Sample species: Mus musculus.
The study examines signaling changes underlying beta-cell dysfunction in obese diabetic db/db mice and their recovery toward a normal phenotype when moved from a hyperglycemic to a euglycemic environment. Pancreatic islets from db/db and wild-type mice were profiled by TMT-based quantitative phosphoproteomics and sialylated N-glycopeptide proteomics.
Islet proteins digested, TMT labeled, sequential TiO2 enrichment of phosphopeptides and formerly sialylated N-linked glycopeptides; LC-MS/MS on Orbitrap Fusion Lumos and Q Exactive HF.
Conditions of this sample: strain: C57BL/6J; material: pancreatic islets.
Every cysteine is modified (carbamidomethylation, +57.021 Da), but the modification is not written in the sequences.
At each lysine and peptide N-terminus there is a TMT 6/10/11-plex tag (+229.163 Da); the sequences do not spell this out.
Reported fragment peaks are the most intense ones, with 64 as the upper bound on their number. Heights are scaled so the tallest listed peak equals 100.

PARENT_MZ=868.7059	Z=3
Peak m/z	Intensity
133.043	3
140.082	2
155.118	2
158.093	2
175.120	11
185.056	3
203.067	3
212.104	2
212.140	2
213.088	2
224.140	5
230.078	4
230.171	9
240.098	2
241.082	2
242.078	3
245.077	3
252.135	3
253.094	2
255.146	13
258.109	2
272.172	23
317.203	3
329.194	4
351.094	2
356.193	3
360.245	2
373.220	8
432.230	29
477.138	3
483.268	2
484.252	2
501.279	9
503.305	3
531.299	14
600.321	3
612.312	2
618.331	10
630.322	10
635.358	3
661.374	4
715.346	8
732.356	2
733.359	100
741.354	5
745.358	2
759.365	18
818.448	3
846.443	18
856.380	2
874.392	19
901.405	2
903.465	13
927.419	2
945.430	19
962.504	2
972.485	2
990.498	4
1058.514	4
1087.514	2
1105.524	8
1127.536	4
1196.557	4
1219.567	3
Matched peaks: {"175.120": "y1 +R", "272.172": "y2 +P", "373.220": "y3 +T", "501.279": "y4 +Q", "630.322": "y5 +E", "759.365": "y6 +E", "874.392": "y7 +D", "945.430": "y8 +A", "1058.514": "y9 +L", "317.203": "b1 +S", "432.230": "b2 +D", "531.299": "b3 +V", "618.331": "b4 +S", "733.359": "b5 +D", "846.443": "b6 +I", "903.465": "b7 +G", "990.498": "b8 +S", "1105.524": "b9 +D", "1219.567": "b10 +N", "158.093": "y1-NH3", "255.146": "y2-NH3", "356.193": "y3-NH3", "483.268": "y4-H2O", "484.252": "y4-NH3", "612.312": "y5-H2O", "741.354": "y6-H2O", "856.380": "y7-H2O", "927.419": "y8-H2O", "1127.536": "y10-H3PO4", "600.321": "b4-H2O", "715.346": "b5-H2O", "972.485": "b8-H2O", "1087.514": "b9-H2O", "503.305": "a3", "818.448": "a6", "962.504": "a8", "185.056": "int(SD-H2O)", "203.067": "int(SD)", "230.078": "int(DN)", "240.098": "int(EQ-H2O)", "245.077": "int(DE)", "258.109": "int(EQ)", "477.138": "int(SDNC)", "133.043": "imm. C(cam)", "230.171": "tag ion"}
Candidates, best first:
#1 SDVSDIGSDNCS(+79.97)LADEEQTPR (99%)
Mods: phosphorylation on S12 | Chemical formula: C97[13C]4H164N28[15N]O47PS | Calculated mass: 2603.0897 Da | Precursor mass error: +2.4 ppm | Share of listed intensity explained: 89% | Bonds covered: 19 of 20 | Protein match: Brefeldin A-inhibited guanine nucleotide-exchange protein 3 (Arfgef3, Q3UGY8) | Taxon: Mus musculus | Precursor neutral mass: 2603.096 Da